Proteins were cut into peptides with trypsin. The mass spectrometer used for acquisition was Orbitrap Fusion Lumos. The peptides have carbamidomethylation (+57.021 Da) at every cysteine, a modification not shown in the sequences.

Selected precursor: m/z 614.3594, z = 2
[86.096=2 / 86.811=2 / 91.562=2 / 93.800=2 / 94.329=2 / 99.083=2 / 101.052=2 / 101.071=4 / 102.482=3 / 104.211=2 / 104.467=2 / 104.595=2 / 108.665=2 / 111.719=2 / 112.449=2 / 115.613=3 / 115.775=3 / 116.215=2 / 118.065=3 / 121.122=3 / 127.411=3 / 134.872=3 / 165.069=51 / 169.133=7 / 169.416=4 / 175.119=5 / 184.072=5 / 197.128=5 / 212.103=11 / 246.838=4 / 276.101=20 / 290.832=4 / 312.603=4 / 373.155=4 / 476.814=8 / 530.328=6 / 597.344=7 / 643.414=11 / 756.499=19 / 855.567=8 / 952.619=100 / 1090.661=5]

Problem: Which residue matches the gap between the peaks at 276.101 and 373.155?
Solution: With a residue mass of 97.053, proline (P) matches the gap of 97.054.

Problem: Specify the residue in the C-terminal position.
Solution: Arginine, i.e. R.

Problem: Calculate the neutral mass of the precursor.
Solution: Neutral mass: 1226.704 Da; formula: (m/z − 1.00728) × 2.

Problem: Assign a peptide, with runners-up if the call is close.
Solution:
  M(ox)QPVLLEIIR, probability 0.99

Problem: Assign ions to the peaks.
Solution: 86.096 Imm-L/I, 101.071 Imm-Q, 169.133 PV-CO internal, 175.119 y1, 197.128 PV internal, 212.103 b2-CH4SO, 276.101 b2, 373.155 b3, 476.814 y8++, 530.328 y4, 643.414 y5, 756.499 y6, 855.567 y7, 952.619 y8

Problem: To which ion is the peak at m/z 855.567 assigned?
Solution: Identity of m/z 855.567: y7 - the last 7 residues (VLLEIIR), charge 1+.